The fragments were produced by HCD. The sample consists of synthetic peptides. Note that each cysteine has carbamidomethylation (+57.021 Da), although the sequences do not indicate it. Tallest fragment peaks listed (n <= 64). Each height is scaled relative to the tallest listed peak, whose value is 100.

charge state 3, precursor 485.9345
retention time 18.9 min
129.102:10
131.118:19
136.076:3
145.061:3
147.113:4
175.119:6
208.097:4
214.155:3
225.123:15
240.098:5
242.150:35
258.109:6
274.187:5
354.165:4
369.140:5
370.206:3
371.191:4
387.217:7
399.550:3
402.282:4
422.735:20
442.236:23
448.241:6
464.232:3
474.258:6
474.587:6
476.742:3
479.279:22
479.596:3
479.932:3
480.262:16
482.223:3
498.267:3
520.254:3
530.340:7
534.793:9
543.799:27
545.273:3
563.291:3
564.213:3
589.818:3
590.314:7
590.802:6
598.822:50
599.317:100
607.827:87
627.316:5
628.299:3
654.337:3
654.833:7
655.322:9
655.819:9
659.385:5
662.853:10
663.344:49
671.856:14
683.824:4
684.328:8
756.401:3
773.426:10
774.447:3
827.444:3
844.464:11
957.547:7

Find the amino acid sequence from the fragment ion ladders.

The precursor at m/z 485.9345 with charge 3+ has a neutral mass of 1454.782 Da.

y ladder (C-terminus first), start = water + proton (19.018):
y1 175.119: +156.101 = R
y2 274.187: +99.068 = V
y3 402.282: +128.095 = K
y4 530.340: +128.058 = Q
y5 659.385: +129.045 = E
y6 773.426: +114.041 = N
y7 844.464: +71.038 = A
y8 957.547: +113.083 = L/I
Delta (MH+ - last y): 498.24 = a gap of unknown composition

Start at 1.007 (a proton) and follow the b series from the N-terminus:
b2 242.150: +241.143 = tentatively L/I + Q, order unknown
b3 370.206: +128.056 = Q

b 370.206 plus y 957.547 differs from the neutral mass plus two protons by 129.04 = E

These steps get as far as [gap 241.143]QELANEQKVR, leaving the gaps open. Mass does not tell L from I, so L stands for either.

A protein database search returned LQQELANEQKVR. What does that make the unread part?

241.143 Da is LQ, whose residues add up to 241.143.
Peptide mass: 1454.784 Da (calculated).

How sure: secure, 99%
Interpreted peaks: 599.32 y10-NH3 2+, 607.83 y10 2+, 598.82 y10-H2O 2+, 663.34 y11-NH3 2+, 242.15 b2, 543.80 y9 2+, 479.28 y8 2+, 422.74 y7 2+, 480.26 precursor-NH3 3+, 225.12 b2-NH3, 671.86 y11 2+, 844.46 y7, 773.43 y6, 662.85 y11-H2O 2+, 534.79 y9-H2O 2+, 530.34 y4, 957.55 y8, 387.22 y6 2+, 175.12 y1, 448.24 y11 3+, 258.11 QE internal, 240.10 QE-H2O internal, 659.39 y5, 274.19 y2, 402.28 y3, 371.19 QEL internal, 756.40 y6-NH3, 214.16 a2, 479.93 precursor-H2O 3+, 482.22 b4-NH3, 370.21 b3, 827.44 y7-NH3